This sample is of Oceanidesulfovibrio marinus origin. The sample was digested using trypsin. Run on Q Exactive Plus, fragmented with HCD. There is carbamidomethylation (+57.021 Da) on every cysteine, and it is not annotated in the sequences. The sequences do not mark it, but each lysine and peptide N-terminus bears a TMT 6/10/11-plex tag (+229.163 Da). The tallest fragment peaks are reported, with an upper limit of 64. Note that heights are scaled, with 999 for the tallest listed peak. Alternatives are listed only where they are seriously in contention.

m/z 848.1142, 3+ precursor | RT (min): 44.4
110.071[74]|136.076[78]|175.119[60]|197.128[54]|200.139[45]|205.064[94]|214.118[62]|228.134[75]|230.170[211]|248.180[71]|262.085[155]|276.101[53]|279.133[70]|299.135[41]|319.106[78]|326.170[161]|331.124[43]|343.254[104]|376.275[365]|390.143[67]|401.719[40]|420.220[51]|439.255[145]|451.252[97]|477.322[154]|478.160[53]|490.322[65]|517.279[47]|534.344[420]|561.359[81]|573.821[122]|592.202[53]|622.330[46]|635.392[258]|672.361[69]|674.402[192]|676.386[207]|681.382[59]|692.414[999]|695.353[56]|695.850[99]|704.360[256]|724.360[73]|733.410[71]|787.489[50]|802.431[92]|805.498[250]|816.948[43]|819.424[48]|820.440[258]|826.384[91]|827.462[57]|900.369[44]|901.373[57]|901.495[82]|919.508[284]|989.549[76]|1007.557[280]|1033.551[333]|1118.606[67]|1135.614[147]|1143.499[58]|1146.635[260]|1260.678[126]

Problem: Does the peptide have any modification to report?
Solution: Yes: oxidation on M11.

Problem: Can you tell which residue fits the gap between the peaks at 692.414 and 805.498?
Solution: Here the gap is 113.084, a match for leucine or isoleucine (L/I) with its residue mass of 113.084.

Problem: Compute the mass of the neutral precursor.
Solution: 2541.321 Da; that is (m/z − 1.00728) times 3.

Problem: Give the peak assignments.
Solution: 692.414 is y5, 534.344 is y3, 376.275 is y1, 1033.551 is b8, 919.508 is b7, 1007.557 is y8, 1146.635 is b9, 820.440 is b6, 635.392 is y4, 805.498 is y6, 230.170 is intact tag, 676.386 is b4, 674.402 is y5-H2O, 262.085 is int(NM[+15.9949]), 477.322 is y2, 1135.614 is y10, 1260.678 is b10, 343.254 is b1, 205.064 is int(M[+15.9949]G), 802.431 is b6-H2O, 901.495 is b7-H2O, 561.359 is b3, 319.106 is int(NM[+15.9949]G), 989.549 is y8-H2O, 228.134 is int(NL), 733.410 is b5, 390.143 is int(NM[+15.9949]GA), 490.322 is b2, 214.118 is int(VN), 276.101 is int(M[+15.9949]GA), 787.489 is y6-H2O, 200.139 is int(NL-CO), 331.124 is int(ADGS)

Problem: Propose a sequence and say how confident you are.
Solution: LFADGSVNLNM[+15.9949]GASDIGTGTK
Confidence: high, 99%

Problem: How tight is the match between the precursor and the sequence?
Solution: Compared with the calculated m/z (848.1123), the error amounts to +2.2 ppm.